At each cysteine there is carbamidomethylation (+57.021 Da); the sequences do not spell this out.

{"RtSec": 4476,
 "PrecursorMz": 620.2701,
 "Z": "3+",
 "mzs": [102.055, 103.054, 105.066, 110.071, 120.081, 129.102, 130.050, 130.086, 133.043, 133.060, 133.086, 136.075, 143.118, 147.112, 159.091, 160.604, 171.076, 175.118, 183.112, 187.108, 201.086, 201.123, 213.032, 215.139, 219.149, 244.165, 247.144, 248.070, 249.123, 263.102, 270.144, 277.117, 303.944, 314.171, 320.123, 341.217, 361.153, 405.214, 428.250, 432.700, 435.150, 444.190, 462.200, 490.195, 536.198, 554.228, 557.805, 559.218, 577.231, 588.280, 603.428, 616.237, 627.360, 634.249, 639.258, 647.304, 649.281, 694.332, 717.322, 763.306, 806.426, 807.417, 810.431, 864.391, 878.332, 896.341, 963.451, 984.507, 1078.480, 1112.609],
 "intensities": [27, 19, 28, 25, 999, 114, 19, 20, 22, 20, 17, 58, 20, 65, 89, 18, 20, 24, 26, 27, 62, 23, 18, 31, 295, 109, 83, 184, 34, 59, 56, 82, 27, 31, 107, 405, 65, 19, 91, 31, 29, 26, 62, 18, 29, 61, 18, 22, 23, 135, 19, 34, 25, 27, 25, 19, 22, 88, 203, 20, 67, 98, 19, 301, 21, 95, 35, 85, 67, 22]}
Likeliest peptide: SCLTN(+0.98)GFDVFECSPPK (near certain)
PTMs: deamidation on N5 | Calculated monoisotopic mass: 1857.7913 Da | Intensity explained: 76% | Bonds covered: 14 of 15 | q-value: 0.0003 | From protein: Coronin-2A (Coro2a, Q8C0P5) | Position in protein: 462-477 | Species: Mus musculus | Neutral mass: 1857.788 Da | Residues whose order the peaks leave open: S1-C2
Fragment ions: 102.055 -> E immonium, 120.081 -> F immonium, 129.102 -> y_1-H2O+, 130.086 -> y_1-NH3+, 133.043 -> C(cam) immonium, 147.112 -> y_1+, 215.139 -> int LT, 219.149 -> int VF-CO, 244.165 -> y_2+, 247.144 -> int VF, 248.070 -> b_2+, 249.123 -> int FE-CO, 263.102 -> int FD, 277.117 -> int FE, 320.123 -> int N(+0.98)GF, 341.217 -> y_3+, 361.153 -> b_3+, 428.250 -> y_4+, 432.700 -> y_7++, 435.150 -> int N(+0.98)GFD, 444.190 -> b_4-H2O+, 462.200 -> b_4+, 490.195 -> int CLTN(+0.98), 559.218 -> b_5-H2O+, 577.231 -> b_5+, 588.280 -> y_5+, 616.237 -> b_6-H2O+, 634.249 -> b_6+, 717.322 -> y_6+, 763.306 -> b_7-H2O+, 864.391 -> y_7+, 878.332 -> b_8-H2O+, 896.341 -> b_8+, 963.451 -> y_8+, 1078.480 -> y_9+

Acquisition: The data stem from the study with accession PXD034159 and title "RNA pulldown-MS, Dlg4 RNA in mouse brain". Species of origin: Mus musculus. Experimental condition: material: brain lysate; extract: RNA pulldown eluate (biotin elution). Cleaved with trypsin. Spectra were acquired on Q Exactive HF.